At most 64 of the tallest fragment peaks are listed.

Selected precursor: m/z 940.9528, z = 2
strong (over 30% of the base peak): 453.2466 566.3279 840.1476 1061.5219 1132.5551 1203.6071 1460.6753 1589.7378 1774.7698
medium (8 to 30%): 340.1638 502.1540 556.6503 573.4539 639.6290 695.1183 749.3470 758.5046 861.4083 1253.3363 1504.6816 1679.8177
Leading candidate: KYEAE[Carbamidomethyl]AATVTEAVNGDR
ID confidence: 35%
Could also be: something else (65%)
Neutral mass: 1879.891 Da
Peak identities: 1061.5219 y10; 1203.6071 y12; 1132.5551 y11; 1589.7378 y15; 1460.6753 y14; 861.4083 y8; 749.3470 b6

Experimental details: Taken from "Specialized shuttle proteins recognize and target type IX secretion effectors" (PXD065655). The biological source of the sample is Flavobacterium johnsoniae. The sample: strain: CJ1827 (streptomycin-resistant derivative of ATCC 17061); material: cell lysate; medium: Casitone Yeast Extract (CYE); extract: anti-GFP co-immunoprecipitation after DSSO cross-linking. Digested with trypsin. Spectra were acquired on Q Exactive Plus. Peaks come from MaxQuant's processed lists, in which most multiply charged fragments are given as 1+.